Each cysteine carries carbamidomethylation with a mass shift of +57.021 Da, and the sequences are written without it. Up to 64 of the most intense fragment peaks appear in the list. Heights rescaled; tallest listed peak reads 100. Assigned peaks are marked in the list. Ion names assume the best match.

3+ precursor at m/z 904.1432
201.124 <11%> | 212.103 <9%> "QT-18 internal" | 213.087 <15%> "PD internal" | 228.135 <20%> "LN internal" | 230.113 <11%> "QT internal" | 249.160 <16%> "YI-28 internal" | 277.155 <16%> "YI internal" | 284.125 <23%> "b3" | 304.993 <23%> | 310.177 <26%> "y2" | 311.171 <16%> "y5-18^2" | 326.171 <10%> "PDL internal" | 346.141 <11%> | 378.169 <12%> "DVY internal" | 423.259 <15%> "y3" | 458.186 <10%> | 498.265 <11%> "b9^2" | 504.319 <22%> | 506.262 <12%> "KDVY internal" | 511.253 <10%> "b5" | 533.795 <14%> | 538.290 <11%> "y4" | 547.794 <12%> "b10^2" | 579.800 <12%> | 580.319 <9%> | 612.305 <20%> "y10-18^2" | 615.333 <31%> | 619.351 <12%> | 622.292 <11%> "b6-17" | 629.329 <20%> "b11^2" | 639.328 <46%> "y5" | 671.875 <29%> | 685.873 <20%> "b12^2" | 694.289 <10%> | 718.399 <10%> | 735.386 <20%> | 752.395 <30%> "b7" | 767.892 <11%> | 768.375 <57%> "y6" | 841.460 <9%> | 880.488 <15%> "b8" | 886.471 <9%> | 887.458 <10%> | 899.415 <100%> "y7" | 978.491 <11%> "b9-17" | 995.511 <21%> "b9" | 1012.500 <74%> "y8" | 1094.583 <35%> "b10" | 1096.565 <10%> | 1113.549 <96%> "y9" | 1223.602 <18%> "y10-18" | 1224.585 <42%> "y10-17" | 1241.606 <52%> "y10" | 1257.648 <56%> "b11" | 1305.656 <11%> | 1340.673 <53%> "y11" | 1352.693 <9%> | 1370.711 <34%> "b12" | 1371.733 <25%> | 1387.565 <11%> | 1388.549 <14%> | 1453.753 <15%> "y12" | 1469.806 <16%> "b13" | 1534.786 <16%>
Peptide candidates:
- APDLNQLKDVYIVQTLMETDLYK (99%)
Mods: none
Chemical formula: C122H196N28O39S
Mass error: +5.3 ppm
Intensity explained: 75%
Bonds covered: 17 of 22
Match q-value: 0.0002
Observed mass: 2709.408 Da

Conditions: Enzymatic digestion was performed using trypsin. Recorded with HCD fragmentation (instrument: Q Exactive HF-X).